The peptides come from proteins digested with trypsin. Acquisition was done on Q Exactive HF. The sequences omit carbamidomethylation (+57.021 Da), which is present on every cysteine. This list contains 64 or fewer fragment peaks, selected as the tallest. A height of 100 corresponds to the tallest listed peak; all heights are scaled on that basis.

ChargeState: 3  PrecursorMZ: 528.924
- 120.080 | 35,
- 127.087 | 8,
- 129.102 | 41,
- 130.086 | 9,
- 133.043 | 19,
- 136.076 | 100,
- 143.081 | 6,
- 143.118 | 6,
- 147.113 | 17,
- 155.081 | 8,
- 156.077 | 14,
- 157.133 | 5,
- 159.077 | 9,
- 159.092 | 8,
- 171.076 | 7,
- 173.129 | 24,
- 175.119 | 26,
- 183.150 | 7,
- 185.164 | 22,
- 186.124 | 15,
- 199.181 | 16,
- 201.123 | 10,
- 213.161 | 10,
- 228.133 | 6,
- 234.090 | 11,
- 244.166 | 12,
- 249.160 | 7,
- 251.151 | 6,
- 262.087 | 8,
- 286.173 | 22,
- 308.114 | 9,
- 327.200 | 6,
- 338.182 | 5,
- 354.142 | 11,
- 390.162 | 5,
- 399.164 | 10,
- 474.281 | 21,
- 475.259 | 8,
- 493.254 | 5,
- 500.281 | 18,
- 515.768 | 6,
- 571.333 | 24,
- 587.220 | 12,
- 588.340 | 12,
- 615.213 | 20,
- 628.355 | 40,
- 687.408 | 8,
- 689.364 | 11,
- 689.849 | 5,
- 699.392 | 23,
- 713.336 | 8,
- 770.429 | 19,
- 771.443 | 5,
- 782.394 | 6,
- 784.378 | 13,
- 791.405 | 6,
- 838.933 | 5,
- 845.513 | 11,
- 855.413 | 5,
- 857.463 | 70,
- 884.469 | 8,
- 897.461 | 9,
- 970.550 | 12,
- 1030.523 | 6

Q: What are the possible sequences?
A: CTTDHISAAGPWLR
Probability correct: 99%

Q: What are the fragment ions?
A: 133.043 = a1 | 159.092 = imm. W | 175.119 = y1 | 234.090 = a2 | 262.087 = b2 | 286.173 = y4^2 | 308.114 = b5^2 | 338.182 = HIS internal | 354.142 = TDH internal | 399.164 = b7-H2O^2 | 474.281 = y3 | 571.333 = y4 | 587.220 = a5 | 615.213 = b5 | 628.355 = y5 | 699.392 = y6 | 770.429 = y7 | 857.463 = y8 | 970.550 = y9

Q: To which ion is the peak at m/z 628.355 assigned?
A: m/z 628.355, ion y5, the last 5 residues (GPWLR), charge 1+.

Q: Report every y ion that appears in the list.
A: y1, y3, y4, y5, y6, y7, y8 and y9.

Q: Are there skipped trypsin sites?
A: No missed sites.